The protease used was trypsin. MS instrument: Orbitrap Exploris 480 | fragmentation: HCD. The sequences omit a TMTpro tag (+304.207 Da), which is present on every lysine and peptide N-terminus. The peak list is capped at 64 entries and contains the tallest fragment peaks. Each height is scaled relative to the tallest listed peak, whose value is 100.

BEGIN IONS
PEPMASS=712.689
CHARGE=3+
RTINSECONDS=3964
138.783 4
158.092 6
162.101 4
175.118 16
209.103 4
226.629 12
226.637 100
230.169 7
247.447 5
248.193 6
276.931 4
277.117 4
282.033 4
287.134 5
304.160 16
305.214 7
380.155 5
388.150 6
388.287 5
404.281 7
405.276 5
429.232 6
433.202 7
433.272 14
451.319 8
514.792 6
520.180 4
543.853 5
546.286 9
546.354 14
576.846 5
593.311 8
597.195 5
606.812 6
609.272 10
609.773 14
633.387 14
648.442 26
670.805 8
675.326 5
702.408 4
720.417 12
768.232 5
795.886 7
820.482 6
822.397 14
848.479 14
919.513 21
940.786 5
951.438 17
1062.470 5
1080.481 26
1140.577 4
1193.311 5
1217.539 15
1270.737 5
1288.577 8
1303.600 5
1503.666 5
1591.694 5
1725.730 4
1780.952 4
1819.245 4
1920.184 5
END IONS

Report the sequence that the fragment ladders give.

The precursor m/z of 712.689 at charge 3+ translates to a neutral mass of 2135.045 Da.

The y series is read from the C-terminus and starts from water plus a proton (19.018):
y1 175.118: +156.100 = R
y2 304.160: +129.042 = E
y3 433.202: +129.042 = E
y4 546.286: +113.084 = L/I
y5 675.326: +129.040 = E
y6 822.397: +147.071 = F
y7 951.438: +129.041 = E
y8 1080.481: +129.043 = E
y9 1217.539: +137.058 = H
y10 1288.577: +71.038 = A
y12 1503.666: +215.089 = a gap consistent with N + T, or Q + S
Remaining mass between the last y ion and MH+: 632.39 = an unassigned stretch

b series, reading in from the N-terminus, initial value a proton (1.007):
b1 433.272: +432.265 = Q with the terminal +304.21
b2 546.354: +113.082 = L/I
b3 633.387: +87.033 = S
b4 720.417: +87.030 = S
b5 848.479: +128.062 = Q
b6 919.513: +71.034 = A

The matched sequence, QLSSQAHEEFEIEER, has a theoretical mass of 2135.046 Da. The mass differences alone cannot distinguish L from I.

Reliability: 99%
Fragment matches: y_1-NH3 = 158.092, y_1 = 175.118, int AH = 209.103, int EF = 277.117, y_2-NH3 = 287.134, y_2 = 304.160, intact tag = 305.214, a_1 = 405.276, y_3 = 433.202, b_1 = 433.272, y_4 = 546.286, b_2 = 546.354, b_8^2 = 593.311, y_9^2 = 609.272, y_9^2 M+1 = 609.773, b_3 = 633.387, y_5 = 675.326, b_4-H2O = 702.408, b_4 = 720.417, b_11^2 = 795.886, a_5 = 820.482, y_6 = 822.397, b_5 = 848.479, b_6 = 919.513, y_7 = 951.438, y_8-H2O = 1062.470, y_8 = 1080.481, y_9 = 1217.539, y_10 = 1288.577, y_12 = 1503.666